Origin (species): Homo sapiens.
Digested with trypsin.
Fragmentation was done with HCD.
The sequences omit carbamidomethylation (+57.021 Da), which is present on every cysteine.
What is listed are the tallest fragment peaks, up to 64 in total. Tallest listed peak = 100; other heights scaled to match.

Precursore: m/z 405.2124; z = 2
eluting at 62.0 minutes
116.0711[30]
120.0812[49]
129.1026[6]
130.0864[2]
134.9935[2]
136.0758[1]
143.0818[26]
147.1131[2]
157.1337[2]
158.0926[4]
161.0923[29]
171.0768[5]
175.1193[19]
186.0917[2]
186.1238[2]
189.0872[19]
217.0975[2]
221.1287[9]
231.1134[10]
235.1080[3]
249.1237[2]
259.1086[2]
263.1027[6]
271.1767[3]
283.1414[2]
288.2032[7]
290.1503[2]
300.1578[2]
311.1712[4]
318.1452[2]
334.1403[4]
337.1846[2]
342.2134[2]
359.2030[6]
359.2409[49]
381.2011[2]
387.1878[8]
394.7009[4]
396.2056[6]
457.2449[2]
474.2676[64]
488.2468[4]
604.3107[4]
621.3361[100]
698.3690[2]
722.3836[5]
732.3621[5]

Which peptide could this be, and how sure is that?
STFDALR (confident)

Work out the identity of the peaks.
[(175.1193, "y1"), (288.2032, "y2"), (359.2409, "y3"), (474.2676, "y4"), (621.3361, "y5"), (311.1712, "y5++"), (722.3836, "y6"), (189.0872, "b2"), (158.0926, "y1-NH3"), (271.1767, "y2-NH3"), (342.2134, "y3-NH3"), (457.2449, "y4-NH3"), (604.3107, "y5-NH3"), (171.0768, "b2-H2O"), (318.1452, "b3-H2O"), (161.0923, "a2"), (396.2056, "p-H2O++"), (221.1287, "TF-CO internal"), (231.1134, "TF-H2O internal"), (235.1080, "FD-CO internal"), (249.1237, "TF internal"), (263.1027, "FD internal"), (300.1578, "DAL internal"), (334.1403, "FDA internal"), (120.0812, "imm. F")]

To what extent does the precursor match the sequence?
By calculation the m/z is 405.2112, which means an error of +2.9 ppm.

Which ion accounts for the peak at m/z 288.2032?
The peak at m/z 288.2032 is the ion y2, which here means the last 2 residues (LR), charge 1+.